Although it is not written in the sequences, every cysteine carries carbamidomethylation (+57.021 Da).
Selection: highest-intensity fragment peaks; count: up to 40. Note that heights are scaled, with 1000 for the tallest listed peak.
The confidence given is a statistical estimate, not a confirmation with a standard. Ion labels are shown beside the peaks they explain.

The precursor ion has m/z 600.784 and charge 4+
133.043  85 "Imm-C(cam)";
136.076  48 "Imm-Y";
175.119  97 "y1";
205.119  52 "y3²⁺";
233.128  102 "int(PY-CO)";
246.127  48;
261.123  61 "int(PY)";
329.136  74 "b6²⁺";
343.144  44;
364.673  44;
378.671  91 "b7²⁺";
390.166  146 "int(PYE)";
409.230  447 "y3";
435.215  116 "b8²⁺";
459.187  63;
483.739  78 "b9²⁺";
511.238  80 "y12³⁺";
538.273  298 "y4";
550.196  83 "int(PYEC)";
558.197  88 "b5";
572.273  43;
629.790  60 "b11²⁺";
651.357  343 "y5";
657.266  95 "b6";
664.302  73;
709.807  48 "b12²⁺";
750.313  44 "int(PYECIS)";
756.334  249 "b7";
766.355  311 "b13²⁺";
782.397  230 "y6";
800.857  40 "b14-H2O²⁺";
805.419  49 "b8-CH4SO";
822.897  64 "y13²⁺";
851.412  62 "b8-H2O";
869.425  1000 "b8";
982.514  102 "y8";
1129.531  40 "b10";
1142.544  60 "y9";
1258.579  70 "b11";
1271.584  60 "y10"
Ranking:
#1 M[Oxidation]TDGHVVLPYECISMIEPHR (0.99)
Elemental formula: C103H162N28O32S3 | Explained intensity: 94% | Protein: Chromosome condensation protein dpy-27 (dpy-27, P48996) | Measured neutral mass: 2399.107 Da | Order not shown by the fragments: M1-H5, P18-H19

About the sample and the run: organism=Caenorhabditis elegans. Sample details: treatment: BS3 cross-linking; dose: 0.5 mM BS3; extract: in-gel trypsin digest of cross-linked bands. Proteins were digested with trypsin. Instrument = Orbitrap Ascend.